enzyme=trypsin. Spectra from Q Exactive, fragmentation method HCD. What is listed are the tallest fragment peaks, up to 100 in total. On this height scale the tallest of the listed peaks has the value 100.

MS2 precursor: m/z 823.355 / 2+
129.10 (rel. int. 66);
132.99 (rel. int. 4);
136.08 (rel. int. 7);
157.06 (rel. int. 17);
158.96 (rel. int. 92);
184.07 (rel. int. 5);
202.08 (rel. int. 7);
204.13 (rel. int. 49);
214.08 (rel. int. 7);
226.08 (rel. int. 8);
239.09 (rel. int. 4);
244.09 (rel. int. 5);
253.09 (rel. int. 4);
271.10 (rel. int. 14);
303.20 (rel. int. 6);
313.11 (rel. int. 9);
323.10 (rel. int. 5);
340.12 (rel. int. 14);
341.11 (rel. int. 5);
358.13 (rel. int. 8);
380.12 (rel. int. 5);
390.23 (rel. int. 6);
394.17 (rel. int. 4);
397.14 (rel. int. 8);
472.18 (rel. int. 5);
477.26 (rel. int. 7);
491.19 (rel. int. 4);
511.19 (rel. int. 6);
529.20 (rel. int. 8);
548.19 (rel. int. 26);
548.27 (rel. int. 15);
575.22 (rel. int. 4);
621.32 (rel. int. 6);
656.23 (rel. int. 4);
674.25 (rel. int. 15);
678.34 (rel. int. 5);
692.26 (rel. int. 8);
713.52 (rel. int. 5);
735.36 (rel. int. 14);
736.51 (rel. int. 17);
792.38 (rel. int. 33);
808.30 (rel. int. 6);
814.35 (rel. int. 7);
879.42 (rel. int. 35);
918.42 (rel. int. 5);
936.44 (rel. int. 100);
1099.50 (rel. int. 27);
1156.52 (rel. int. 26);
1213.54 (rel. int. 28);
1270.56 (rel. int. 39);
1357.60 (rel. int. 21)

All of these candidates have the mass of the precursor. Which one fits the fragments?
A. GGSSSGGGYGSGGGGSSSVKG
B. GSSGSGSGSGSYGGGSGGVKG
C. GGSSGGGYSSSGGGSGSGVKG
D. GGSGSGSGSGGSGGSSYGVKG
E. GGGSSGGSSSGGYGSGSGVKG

The answer is GGSSSGGGYGSGGGGSSSVKG, option A. b and y ions matched to peaks: 16 for A, 6 for B, 5 for C, 5 for D and 3 for E.

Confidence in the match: 0.99
Fragment matches:
| m/z | ion |
|---|---|
| 204.13 | y2 |
| 303.20 | y3 |
| 390.23 | y4 |
| 477.26 | y5 |
| 621.32 | y7 |
| 678.34 | y8 |
| 735.36 | y9 |
| 792.38 | y10 |
| 879.42 | y11 |
| 936.44 | y12 |
| 1099.50 | y13 |
| 1156.52 | y14 |
| 1213.54 | y15 |
| 1270.56 | y16 |
| 1357.60 | y17 |
| 202.08 | b3 |
| 918.42 | y12-H2O |
| 184.07 | b3-H2O |
| 271.10 | b4-H2O |
| 358.13 | b5-H2O |
| 472.18 | b7-H2O |
| 529.20 | b8-H2O |
| 692.26 | b9-H2O |
| 814.35 | p-H2O²⁺ |
| 136.08 | imm Y |